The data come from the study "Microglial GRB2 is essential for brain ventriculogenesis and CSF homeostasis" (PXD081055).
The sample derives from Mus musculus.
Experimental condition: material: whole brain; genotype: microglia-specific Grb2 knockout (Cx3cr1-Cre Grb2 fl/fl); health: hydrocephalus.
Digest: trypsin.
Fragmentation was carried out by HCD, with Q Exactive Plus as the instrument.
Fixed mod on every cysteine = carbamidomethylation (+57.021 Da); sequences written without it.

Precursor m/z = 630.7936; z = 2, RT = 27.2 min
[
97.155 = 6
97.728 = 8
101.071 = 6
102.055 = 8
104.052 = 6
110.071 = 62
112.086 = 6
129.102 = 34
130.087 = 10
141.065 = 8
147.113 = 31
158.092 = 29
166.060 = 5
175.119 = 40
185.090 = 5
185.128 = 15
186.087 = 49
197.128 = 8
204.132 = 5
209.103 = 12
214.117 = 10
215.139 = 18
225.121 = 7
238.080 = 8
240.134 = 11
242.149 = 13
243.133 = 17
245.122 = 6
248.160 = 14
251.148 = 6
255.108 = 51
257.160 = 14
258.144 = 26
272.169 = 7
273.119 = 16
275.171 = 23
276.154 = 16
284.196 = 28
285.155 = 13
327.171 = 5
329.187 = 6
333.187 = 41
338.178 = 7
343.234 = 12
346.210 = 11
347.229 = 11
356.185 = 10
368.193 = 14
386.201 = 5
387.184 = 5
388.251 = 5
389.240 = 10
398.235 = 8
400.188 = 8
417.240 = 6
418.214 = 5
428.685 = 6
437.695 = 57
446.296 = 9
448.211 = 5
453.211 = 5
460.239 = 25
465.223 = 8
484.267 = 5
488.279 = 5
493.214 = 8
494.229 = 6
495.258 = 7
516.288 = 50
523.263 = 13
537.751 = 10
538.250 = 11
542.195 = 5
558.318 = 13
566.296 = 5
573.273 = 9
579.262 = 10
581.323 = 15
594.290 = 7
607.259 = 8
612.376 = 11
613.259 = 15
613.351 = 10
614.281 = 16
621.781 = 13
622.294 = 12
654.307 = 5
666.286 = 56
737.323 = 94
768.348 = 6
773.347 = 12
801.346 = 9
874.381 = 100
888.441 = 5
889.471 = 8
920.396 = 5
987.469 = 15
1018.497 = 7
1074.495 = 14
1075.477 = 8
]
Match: NASIHASMDSAR selected as M+1
Confidence: 0.90
Lower-ranked matches: [Gln->pyro-Glu]-QLMHNGHPSEK, 0.05
Different peptides fit this precursor.
Elemental formula: C49H82N18O19S
Intensity explained: 50%
Observed mass: 1259.573 Da (M+1 peak)
Peak identities (top candidate): Imm-M 104.052, Imm-H 110.071, Imm-R-NH3 112.086, a2 158.092, y1 175.119, b2 186.087, internal HA 209.103, a3 245.122, internal IH 251.148, b3-H2O 255.108, b3 273.119, y3 333.187, b4-H2O 368.193, b4 386.201, y8-H2O++ 428.685, y8++ 437.695, y4 448.211, y9++ 494.229, b5 523.263, y10++ 537.751, y10++ iso1 538.250, y11++ 573.273, y5 579.262, b6 594.290, parent-NH3++ 621.781, y6 666.286, y7 737.323, y8 874.381, y9 987.469, y10 1074.495